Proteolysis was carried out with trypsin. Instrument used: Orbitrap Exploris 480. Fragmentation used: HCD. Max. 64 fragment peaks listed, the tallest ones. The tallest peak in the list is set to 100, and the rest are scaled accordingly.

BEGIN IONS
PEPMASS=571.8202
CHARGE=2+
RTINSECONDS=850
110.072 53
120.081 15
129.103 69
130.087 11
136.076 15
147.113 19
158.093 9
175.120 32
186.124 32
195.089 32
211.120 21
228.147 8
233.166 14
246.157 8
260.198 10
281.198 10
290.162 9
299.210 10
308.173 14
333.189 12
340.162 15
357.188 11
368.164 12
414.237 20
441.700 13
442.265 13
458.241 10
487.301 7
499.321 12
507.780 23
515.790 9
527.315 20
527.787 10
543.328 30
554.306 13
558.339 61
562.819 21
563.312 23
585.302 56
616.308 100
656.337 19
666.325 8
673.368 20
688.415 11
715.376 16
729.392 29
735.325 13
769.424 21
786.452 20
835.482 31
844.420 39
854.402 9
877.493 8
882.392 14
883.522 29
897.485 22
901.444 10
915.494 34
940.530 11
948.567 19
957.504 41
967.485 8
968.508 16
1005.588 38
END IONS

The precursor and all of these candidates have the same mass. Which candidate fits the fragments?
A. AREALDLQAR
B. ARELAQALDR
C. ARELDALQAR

It's C: ARELDALQAR.

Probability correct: 99%
Fragment assignments: 158.093: y1-17 | 175.120: y1 | 211.120: b2-17 | 228.147: b2 | 246.157: y2 | 340.162: b3-17 | 357.188: b3 | 487.301: y4 | 527.787: y9-17(2+) | 558.339: y5 | 562.819: precursor-18(2+) | 563.312: precursor-17(2+) | 585.302: b5 | 656.337: b6 | 673.368: y6 | 769.424: b7 | 786.452: y7 | 897.485: b8 | 915.494: y8 | 940.530: a9 | 968.508: b9
Probable co-eluting peptide: HGIFTLNGRK (2+), giving 147.113: y1 | 195.089: b2 | 308.173: b3 | 688.415: y6 | 835.482: y7 | 948.567: y8 | 1005.588: y9